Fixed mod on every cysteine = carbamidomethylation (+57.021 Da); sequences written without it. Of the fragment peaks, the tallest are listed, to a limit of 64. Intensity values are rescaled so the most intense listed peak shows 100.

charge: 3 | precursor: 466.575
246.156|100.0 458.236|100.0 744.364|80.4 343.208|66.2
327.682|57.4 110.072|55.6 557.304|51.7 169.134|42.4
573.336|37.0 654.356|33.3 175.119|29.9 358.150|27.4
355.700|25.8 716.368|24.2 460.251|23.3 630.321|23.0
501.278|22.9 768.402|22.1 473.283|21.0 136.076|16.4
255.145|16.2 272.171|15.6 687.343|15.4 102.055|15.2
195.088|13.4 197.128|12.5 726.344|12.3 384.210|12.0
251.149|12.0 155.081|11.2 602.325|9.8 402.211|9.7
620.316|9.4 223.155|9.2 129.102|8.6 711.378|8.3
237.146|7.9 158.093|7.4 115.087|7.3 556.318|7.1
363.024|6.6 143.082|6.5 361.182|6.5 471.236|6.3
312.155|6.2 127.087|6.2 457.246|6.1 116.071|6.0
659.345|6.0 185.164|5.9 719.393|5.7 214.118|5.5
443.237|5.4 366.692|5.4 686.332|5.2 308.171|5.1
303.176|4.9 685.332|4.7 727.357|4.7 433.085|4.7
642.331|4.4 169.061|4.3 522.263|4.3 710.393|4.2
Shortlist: {"SRGTVEGGPVDAPR": 0.99}
Calculated monoisotopic mass: 1396.7059 Da; Matched intensity: 59%; From protein: Lysine--tRNA ligase (lysS, Q0RPT6); Protein positions: 431-444; Precursor neutral mass: 1396.703 Da; Order not shown by the fragments: S1-T4
Annotation:
175.119: y1
272.171: y2
343.208: y3
458.236: y4
557.304: y5
654.356: y6
327.682: y6 2+
711.378: y7
768.402: y8
402.211: b4
501.278: b5
630.321: b6
687.343: b7
744.364: b8
158.093: y1-NH3
255.145: y2-NH3
473.283: a5
602.325: a6
659.345: a7
716.368: a8
127.087: internal-GP-CO
155.081: internal-GP
169.134: internal-PV-CO
197.128: internal-PV
312.155: internal-PVD
102.055: immonium E
Probably mixed in: YGHLVDAR (2+, m/z 465.74): y2 246.156, b3 358.150, y3 361.182, y4 460.251, b4 471.236, y5 573.336, b6 685.332, y6 710.393

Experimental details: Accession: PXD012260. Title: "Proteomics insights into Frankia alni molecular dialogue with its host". The origin of the sample is Frankia alni ACN14a. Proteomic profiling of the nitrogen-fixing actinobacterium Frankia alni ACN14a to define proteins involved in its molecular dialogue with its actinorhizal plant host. Digestion was done with trypsin. The instrument was Q Exactive.